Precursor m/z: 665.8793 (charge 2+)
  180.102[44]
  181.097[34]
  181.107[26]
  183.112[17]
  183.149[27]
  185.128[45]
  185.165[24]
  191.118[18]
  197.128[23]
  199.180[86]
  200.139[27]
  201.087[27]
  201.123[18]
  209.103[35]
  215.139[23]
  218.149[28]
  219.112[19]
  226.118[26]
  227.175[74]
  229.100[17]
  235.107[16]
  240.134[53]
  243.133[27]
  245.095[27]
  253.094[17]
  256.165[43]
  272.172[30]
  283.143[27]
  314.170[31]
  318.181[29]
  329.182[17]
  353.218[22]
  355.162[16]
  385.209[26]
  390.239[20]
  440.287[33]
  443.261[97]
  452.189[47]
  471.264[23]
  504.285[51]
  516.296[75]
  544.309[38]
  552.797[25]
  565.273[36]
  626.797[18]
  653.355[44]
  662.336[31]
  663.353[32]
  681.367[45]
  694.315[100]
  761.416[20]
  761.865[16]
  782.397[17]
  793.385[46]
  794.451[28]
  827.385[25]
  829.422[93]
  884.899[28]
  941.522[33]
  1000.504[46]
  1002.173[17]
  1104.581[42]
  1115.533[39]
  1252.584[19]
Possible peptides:
- LLYFLHTPQAK (99%)
Monoisotopic mass: 1329.7445 Da
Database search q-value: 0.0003
Peptide ends: one end was not made by the enzyme
Fragment matches:
199.180  a2
200.139  y2-H2O
201.123  y2-NH3
218.149  y2
227.175  b2
329.182  y3-NH3
390.239  b3
443.261  y4
471.264  y8(2+)
544.309  y5
552.797  y9(2+)
663.353  y6-H2O
681.367  y6
794.451  y7
941.522  y8
1104.581  y9

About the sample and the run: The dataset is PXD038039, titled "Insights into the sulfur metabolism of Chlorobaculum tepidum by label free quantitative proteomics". Sampled organism(s): Chlorobaculum tepidum TLS. Sample conditions: material: whole cell lysate; time: 20 hours post incubation. The enzyme used for digestion was trypsin. The method of fragmentation was HCD.